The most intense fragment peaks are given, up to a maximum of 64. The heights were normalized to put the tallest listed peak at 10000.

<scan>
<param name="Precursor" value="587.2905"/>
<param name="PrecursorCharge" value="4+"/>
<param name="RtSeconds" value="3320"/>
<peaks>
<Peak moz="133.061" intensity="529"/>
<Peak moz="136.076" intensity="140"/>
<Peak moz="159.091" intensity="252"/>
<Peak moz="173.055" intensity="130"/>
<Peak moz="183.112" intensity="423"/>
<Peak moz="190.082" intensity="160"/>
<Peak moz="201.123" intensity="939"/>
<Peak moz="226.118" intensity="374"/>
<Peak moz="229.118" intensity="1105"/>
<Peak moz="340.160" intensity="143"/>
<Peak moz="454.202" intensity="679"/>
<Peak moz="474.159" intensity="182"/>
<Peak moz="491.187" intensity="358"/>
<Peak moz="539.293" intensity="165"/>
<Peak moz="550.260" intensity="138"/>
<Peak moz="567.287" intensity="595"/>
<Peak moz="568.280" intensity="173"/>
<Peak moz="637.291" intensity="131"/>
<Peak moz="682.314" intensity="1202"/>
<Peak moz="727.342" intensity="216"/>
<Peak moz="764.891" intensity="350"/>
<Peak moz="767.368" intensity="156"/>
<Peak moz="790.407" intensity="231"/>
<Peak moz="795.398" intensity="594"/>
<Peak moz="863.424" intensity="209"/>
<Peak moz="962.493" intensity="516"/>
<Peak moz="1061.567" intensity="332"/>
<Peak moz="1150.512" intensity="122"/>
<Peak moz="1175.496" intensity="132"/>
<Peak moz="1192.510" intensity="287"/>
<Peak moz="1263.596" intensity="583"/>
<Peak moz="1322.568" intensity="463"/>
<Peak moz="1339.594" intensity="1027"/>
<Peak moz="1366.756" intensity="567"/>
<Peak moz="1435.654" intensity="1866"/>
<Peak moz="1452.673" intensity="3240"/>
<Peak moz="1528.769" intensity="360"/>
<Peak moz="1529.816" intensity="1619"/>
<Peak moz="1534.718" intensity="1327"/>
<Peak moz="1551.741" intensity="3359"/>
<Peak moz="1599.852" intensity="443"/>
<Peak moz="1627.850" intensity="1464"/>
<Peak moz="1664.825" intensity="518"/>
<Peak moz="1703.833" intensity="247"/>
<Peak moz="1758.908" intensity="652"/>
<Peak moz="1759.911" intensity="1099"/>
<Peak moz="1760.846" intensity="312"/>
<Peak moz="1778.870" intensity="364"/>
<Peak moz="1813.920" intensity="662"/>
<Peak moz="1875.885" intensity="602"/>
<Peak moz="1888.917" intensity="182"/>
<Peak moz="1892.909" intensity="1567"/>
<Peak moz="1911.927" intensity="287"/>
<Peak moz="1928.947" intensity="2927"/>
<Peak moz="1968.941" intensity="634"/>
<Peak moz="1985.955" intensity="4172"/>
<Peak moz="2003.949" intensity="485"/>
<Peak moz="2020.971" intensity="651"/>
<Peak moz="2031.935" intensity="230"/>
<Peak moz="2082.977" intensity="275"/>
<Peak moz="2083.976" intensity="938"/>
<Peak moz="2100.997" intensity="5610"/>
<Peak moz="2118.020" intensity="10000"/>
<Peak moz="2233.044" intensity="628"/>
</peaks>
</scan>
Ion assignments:
133.061 → y1+
159.091 → Imm-W
173.055 → y2-NH3+
190.082 → y2+
201.123 → a2+
226.118 → int PQ
229.118 → b2+
340.160 → int PQN
454.202 → int PQNN
474.159 → y4-NH3+
491.187 → y4+
550.260 → b5-H2O+
567.287 → int PQNNL
682.314 → b6+
767.368 → y13-H2O++
795.398 → b7+
1175.496 → y10-NH3+
1322.568 → y11-NH3+
1339.594 → y11+
1435.654 → y12-NH3+
1452.673 → y12+
1534.718 → y13-NH3+
1551.741 → y13+
1664.825 → y14+
1760.846 → y15-H2O+
1778.870 → y15+
1875.885 → y16-NH3+
1892.909 → y16+
2003.949 → y17-NH3+
2020.971 → y17+
2100.997 → y18-NH3+
2118.020 → y18+
2233.044 → y19+
Possible sequences:
* LDPQNNLVIFHRGDHVWDGN (0.99)
Mods: none
Molecular formula: C104H152N32O31
Error: +1.2 ppm
Cleavages seen: 12 of 19
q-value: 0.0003
From protein: Peptidyl-glycine alpha-amidating monooxygenase (PAM, P10731)
Residues: 519-538
Taxon: Bos taurus
Observed mass: 2345.133 Da
Order not fixed by the main ion series: F10-V16, W17-D18

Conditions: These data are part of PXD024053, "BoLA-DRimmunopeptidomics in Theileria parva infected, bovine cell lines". The sample derives from Bos taurus. Digestion: none; peptides measured without protease treatment.